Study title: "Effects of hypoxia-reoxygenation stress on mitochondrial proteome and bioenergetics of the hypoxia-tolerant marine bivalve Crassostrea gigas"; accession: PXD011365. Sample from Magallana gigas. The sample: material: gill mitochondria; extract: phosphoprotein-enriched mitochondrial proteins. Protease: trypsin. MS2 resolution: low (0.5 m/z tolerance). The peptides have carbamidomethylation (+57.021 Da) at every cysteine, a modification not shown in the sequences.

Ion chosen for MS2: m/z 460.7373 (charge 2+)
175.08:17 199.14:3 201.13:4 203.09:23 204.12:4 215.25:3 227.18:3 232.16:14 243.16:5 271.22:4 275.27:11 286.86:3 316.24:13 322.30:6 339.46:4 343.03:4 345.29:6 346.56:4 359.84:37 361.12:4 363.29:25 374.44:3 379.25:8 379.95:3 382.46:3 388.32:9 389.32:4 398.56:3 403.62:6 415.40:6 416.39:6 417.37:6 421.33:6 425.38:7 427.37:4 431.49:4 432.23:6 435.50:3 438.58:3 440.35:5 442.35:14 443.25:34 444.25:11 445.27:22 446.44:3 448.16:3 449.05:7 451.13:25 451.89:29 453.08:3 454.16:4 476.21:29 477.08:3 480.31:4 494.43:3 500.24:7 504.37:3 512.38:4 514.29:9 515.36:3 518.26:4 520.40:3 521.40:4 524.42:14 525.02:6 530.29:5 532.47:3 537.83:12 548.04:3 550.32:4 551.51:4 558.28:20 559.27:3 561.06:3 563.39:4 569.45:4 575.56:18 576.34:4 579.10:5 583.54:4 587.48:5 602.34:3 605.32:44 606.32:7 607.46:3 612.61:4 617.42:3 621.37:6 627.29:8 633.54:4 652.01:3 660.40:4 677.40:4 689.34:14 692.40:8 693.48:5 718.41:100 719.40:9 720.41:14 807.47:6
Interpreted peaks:
232.16 → y2+
363.29 → y3+
476.21 → y4+
605.32 → y5+
718.41 → y6+
359.84 → y6++
203.09 → b2+
316.24 → b3+
445.27 → b4+
558.28 → b5+
689.34 → b6+
175.08 → a2+ or y1+
451.89 → precursor-H2O++
446.44 → b4+ isotope
477.08 → y4+ isotope
559.27 → b5+ isotope
606.32 → y5+ isotope
719.40 → y6+ isotope
Interpretation: AMLELMGR 99%
Chemical formula: C38H69N11O11S2; Calculated monoisotopic mass: 919.4619 Da; Precursor error: -2.1 ppm; Backbone bonds with an ion: 5 of 7; Residues whose order the peaks leave open: A1-M2, G7-R8